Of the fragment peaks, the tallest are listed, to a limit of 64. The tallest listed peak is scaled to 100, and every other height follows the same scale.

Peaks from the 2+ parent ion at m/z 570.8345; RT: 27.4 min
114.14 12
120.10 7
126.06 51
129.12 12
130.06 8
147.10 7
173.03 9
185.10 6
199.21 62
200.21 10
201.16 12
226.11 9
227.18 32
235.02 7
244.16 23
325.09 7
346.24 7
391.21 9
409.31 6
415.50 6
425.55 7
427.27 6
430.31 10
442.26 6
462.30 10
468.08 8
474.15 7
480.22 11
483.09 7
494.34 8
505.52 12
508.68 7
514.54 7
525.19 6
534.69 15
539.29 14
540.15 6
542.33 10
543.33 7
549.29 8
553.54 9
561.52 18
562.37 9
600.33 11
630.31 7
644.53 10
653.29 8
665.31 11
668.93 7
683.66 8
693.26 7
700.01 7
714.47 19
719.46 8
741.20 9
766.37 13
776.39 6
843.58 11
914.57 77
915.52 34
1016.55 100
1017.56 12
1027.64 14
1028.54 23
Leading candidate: ILAENGLSVPK, secure, 99%
Modified residues: none | Monoisotopic mass: 1139.6550 Da | Explained intensity: 39% | Backbone bonds with an ion: 8 of 10 | Protein match: ATP-grasp domain-containing protein (Ccel_1558, B8I2B7) | Protein positions: 73-83 | Measured neutral mass: 1139.654 Da
Interpreted peaks: 147.10 y1 +K, 244.16 y2 +P, 430.31 y4 +SV, 600.33 y6 +GL, 714.47 y7 +N, 843.58 y8 +E, 914.57 y9 +A, 1027.64 y10 +L, 514.54 y10 2+, 227.18 b2 +IL, 427.27 b4 +AE, 129.12 y1-H2O, 226.11 y2-H2O, 505.52 y10-H2O 2+, 409.31 b4-H2O, 199.21 a2, 915.52 y9 iso1

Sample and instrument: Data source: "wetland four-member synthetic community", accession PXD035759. Recorded for this sample: organism: Ruminiclostridium cellulolyticum + Desulfovibrio vulgaris + Methanospirillum hungatei + Methanosaeta concilii; strain: H10 + Hildenborough + JF-1 + GP6; material: cells (quad-culture cell pellet); medium: modified VM medium with 10 g/L cellulose. The sample was digested using trypsin. Recorded with HCD fragmentation (instrument: LTQ Orbitrap Elite). Fragments were measured at unit resolution, so match them within 0.5 m/z.